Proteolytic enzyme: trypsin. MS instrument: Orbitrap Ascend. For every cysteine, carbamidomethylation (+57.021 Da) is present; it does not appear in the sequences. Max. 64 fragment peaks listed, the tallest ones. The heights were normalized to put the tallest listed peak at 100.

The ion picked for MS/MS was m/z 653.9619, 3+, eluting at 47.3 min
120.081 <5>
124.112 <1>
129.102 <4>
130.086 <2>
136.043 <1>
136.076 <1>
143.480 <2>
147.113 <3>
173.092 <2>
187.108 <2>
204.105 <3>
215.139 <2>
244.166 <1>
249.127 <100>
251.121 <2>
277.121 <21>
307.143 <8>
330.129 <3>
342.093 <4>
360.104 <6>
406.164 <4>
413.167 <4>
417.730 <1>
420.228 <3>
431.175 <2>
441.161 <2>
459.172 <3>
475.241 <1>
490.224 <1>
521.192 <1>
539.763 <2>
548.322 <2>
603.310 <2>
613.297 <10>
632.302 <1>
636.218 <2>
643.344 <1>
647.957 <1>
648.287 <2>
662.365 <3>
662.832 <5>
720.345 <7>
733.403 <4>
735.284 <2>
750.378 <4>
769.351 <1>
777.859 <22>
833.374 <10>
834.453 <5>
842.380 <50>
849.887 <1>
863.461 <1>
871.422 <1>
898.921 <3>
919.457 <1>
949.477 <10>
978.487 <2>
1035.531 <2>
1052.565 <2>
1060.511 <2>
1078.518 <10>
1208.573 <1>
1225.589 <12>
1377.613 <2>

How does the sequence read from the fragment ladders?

The precursor has m/z 653.9619 and charge 3+, which gives a neutral mass of 1958.864 Da.

From a start of water plus a proton (19.018), the y ions read from the C-terminal end:
y1 147.113: +128.095 = K
y2 307.143: +160.030 = C(+57.02)
y3 420.228: +113.085 = L/I
y4 548.322: +128.094 = K
y5 662.365: +114.043 = N
y6 733.403: +71.038 = A
y7 834.453: +101.050 = T
y8 949.477: +115.024 = D
y9 1078.518: +129.041 = E
y10 1225.589: +147.071 = F
Taking the last y ion from MH+ leaves 734.28 = an unassigned stretch

Stepping through the b ions from the N-terminus, beginning from a proton (1.007):
b2 277.121: +276.114 = a gap that fits E + F (order open)
b3 406.164: +129.043 = E
b4 521.192: +115.028 = D
b5 636.218: +115.026 = D
b6 735.284: +99.066 = V

Partial sequence: <276.114>EDDVFEDTANKLCK. L stands for leucine or isoleucine, which have the same mass.

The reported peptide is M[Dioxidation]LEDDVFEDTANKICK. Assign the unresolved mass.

- M[Dioxidation]L: calculated 276.114, observed 276.114
The peptide's calculated mass is 1958.860 Da.

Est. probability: 90%
Identified fragments: {"249.127": "a2", "842.380": "y14++", "777.859": "y13++", "277.121": "b2", "1225.589": "y10", "613.297": "y10++", "833.374": "y14-H2O++", "1078.518": "y9", "949.477": "y8", "307.143": "y2", "720.345": "y12++", "360.104": "int EDD", "662.832": "y11++", "834.453": "y7", "120.081": "imm F", "129.102": "y1-H2O", "342.093": "int EDD-H2O", "733.403": "y6", "406.164": "b3", "330.129": "int DDV", "662.365": "y5", "147.113": "y1", "898.921": "y15++", "420.228": "y3", "459.172": "int EDDV", "173.092": "int TA", "636.218": "b5", "539.763": "y9++", "735.284": "b6", "548.322": "y4", "1060.511": "y9-H2O", "648.287": "p-NH3+++", "130.086": "y1-NH3", "417.730": "y7++", "475.241": "y8++", "769.351": "y13-NH3++", "1208.573": "y10-NH3", "521.192": "b4", "647.957": "p-H2O+++", "136.043": "a1"}